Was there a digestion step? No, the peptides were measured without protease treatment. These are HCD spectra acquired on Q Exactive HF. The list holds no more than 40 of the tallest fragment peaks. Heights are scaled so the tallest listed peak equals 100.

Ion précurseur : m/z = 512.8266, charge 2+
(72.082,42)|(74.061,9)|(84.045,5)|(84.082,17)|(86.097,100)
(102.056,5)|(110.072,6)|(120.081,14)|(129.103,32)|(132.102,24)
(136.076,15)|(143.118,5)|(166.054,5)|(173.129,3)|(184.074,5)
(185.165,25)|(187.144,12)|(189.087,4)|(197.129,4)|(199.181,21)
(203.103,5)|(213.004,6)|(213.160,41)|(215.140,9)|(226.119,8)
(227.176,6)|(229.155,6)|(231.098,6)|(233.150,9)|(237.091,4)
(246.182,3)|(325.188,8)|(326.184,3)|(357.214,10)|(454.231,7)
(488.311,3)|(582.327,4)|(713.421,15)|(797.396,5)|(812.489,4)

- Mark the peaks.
  132.102 (y1), 488.311 (y4), 713.421 (y6), 357.214 (y6^2), 812.489 (y7), 213.160 (b2), 185.165 (a2), 197.129 (internal-VP), 226.119 (internal-PQ), 325.188 (internal-VPQ), 454.231 (internal-PQVE), 582.327 (internal-PQVEK), 72.082 (imm V), 84.045 (imm E-H2O), 84.082 (imm K-NH3), 86.097 (imm L/I), 102.056 (imm E)

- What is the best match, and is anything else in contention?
  VLVPQVEKI - high

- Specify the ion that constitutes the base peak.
  The identity of the m/z 86.097 peak is imm L/I: the immonium ion of leucine or isoleucine.

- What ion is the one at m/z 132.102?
  The signal at m/z 132.102 corresponds to y1, namely the last residue (I), charge 1+.